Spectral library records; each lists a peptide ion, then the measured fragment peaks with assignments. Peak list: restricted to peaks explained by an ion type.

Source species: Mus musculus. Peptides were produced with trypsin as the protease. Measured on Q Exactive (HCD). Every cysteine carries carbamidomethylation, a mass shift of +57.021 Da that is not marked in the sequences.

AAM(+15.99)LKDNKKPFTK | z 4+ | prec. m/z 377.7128
	115.087 : 190 a2
	129.102 : 999 y1-18
	130.086 : 151 y1-17
	143.081 : 81 b2
	147.113 : 169 y1
	226.118 : 68 b3-64
	248.160 : 200 y2
	288.176 : 54 y7^3
	346.174 : 55 int. PFT
	395.229 : 67 y3
	455.924 : 84 y11^3
	474.271 : 65 y4-18
	479.602 : 93 y12^3
	486.266 : 67 int. KDNK
	489.275 : 54 y8^2
	492.281 : 451 y4
	553.322 : 51 y9^2
	553.822 : 59 y9^2 iso1
	609.864 : 61 y10^2
	620.377 : 92 y5
Probability correct: 0.99

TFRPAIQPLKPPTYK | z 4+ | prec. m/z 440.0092
	129.102 : 822 y1-18
	130.086 : 171 y1-17
	136.075 : 245 imm(Y)
	147.112 : 217 y1
	221.128 : 168 a2
	310.175 : 108 y2
	405.225 : 125 b3
	472.283 : 174 y8^2
	508.278 : 154 y4
	545.318 : 250 a5
	573.315 : 606 b5
	605.329 : 999 y5
	658.402 : 273 a6
	668.385 : 82 b6-18
	686.397 : 437 b6
	733.424 : 254 y6
	846.513 : 143 y7
Probability correct: 0.99